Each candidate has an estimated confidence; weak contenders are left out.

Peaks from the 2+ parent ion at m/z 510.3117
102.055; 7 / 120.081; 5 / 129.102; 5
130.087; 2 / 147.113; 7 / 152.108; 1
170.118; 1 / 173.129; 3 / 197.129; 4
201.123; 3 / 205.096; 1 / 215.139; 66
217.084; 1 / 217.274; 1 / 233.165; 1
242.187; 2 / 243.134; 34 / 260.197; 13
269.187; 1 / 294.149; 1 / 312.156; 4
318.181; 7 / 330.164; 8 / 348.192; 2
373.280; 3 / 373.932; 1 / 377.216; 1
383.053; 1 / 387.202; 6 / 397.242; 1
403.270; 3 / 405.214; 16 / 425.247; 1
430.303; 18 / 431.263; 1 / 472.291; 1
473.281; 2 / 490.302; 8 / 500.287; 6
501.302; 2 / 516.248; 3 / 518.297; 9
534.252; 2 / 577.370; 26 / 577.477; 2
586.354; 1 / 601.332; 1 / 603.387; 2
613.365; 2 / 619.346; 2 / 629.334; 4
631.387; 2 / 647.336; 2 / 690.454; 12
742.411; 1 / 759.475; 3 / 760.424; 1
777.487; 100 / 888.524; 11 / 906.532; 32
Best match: LESLFGILK
Confidence in the match: confident
Modified residues: none
Elemental formula: C49H82N10O13
Precursor error: +2.5 ppm
Bond coverage: 8 of 8
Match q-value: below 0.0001
Organism: Cellulophaga lytica
Precursor neutral mass: 1018.609 Da
Order taken from the database: none
Peaks accounted for:
102.055; 7 imm. E / 120.081; 5 imm. F / 129.102; 5 y1-H2O
130.087; 2 y1-NH3 / 147.113; 7 y1 / 152.108; 1 ?
170.118; 1 ? / 173.129; 3 int(SL-CO) / 197.129; 4 ?
201.123; 3 int(SL) / 205.096; 1 int(FG) / 215.139; 66 a2
217.084; 1 ? / 217.274; 1 ? / 233.165; 1 ?
242.187; 2 y2-H2O / 243.134; 34 b2 / 260.197; 13 y2
269.187; 1 ? / 294.149; 1 ? / 312.156; 4 b3-H2O
318.181; 7 int(LFG) / 330.164; 8 b3 / 348.192; 2 int(SLF)
373.280; 3 y3 / 373.932; 1 ? / 377.216; 1 ?
383.053; 1 ? / 387.202; 6 ? / 397.242; 1 ?
403.270; 3 ? / 405.214; 16 int(SLFG) / 425.247; 1 ?
430.303; 18 y4 / 431.263; 1 int(LFGI) / 472.291; 1 ?
473.281; 2 ? / 490.302; 8 ? / 500.287; 6 ?
501.302; 2 p-H2O^2 / 516.248; 3 ? / 518.297; 9 ?
534.252; 2 ? / 577.370; 26 y5 / 577.477; 2 ?
586.354; 1 ? / 601.332; 1 ? / 603.387; 2 ?
613.365; 2 ? / 619.346; 2 a6 / 629.334; 4 b6-H2O
631.387; 2 ? / 647.336; 2 b6 / 690.454; 12 y6
742.411; 1 b7-H2O / 759.475; 3 y7-H2O / 760.424; 1 b7
777.487; 100 y7 / 888.524; 11 y8-H2O / 906.532; 32 y8

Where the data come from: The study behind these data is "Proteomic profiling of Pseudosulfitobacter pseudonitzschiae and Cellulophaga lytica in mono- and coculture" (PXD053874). The study covers Cellulophaga lytica and Pseudosulfitobacter pseudonitzschiae. Conditions of this sample: material: cells from agar colonies; medium: RMAR agar (1.2% agar). The protease used was trypsin. The measurements used Orbitrap Exploris 480 as the mass spectrometer and HCD for fragmentation.